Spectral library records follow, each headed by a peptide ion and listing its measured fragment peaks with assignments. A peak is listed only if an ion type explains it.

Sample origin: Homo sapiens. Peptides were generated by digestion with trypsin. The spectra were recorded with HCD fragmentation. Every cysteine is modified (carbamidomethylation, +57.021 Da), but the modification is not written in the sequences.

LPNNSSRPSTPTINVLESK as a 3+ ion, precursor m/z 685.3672
129.103 15 y1-H2O
147.113 6 y1
183.149 22 a2
216.135 10 y2-H2O
234.146 100 y2
345.177 17 y3-H2O
363.188 15 y3
476.269 13 y4
500.792 18 y9(2+)
647.676 61 y18(3+)
689.375 21 y6
740.380 13 b14(2+)
808.438 17 y15(2+)
865.466 40 y16(2+)
865.962 55 y16(2+) 13C
913.969 12 y17-NH3(2+)
922.479 69 y17(2+)
1000.565 45 y9
Match confidence: very high

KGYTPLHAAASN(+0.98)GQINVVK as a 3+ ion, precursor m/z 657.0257
110.072 94 imm. H
129.103 63 y1-H2O
130.087 9 y1-NH3
136.076 11 imm. Y
147.113 35 y1
186.125 7 b2
209.104 9 int(HA)
246.182 13 y2
322.139 7 int(GYT)
390.706 14 b7-NH3(2+)
399.221 100 b7(2+)
432.229 7 b4-H2O
434.738 72 b8(2+)
459.292 12 y4
470.258 48 b9(2+)
505.774 39 b10(2+)
540.779 11 b11-NH3(2+)
549.289 8 b11(2+)
642.362 8 b6-H2O
643.342 9 b6-NH3
651.353 28 precursor-NH3(3+)
660.373 76 b6
690.838 10 b14-NH3(2+)
691.335 15 b14-NH3(2+) 13C
699.352 39 b14(2+)
757.461 25 y7
812.902 11 b16(2+)
872.474 22 y8
920.981 13 y18(2+)
921.481 26 b9-H2O
959.522 41 y9
1030.557 34 y10
1101.595 34 y11
1172.640 11 y12
Match confidence: very high